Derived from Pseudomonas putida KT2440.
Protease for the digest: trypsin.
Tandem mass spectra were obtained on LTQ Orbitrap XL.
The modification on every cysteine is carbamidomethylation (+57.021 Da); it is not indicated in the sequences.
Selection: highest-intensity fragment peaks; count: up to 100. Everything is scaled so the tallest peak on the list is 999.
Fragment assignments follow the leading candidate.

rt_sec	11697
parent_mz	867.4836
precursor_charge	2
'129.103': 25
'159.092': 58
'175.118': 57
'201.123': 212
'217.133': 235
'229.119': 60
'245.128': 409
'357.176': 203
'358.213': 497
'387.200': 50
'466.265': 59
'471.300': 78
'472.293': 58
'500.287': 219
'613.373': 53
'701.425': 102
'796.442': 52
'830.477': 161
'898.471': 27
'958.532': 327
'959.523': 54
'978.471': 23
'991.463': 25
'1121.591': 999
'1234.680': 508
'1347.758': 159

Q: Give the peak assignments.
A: y1 175.118 | y6 701.425 | y7 830.477 | y8 958.532 | y9 1121.591 | y10 1234.680 | y11 1347.758 | y13++ 796.442 | b4 387.200 | b5 500.287 | b6 613.373 | a5 472.293 | internal-PF-CO 217.133 | internal-PF 245.128 | internal-PFL 358.213

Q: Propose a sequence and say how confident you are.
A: AAPFLIYQESNVIIR, firm

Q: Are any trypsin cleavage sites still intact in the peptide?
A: Count: 0.

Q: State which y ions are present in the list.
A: y1, y6, y7, y8, y9, y10, y11 and y13.

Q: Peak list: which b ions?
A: b4, b5 and b6.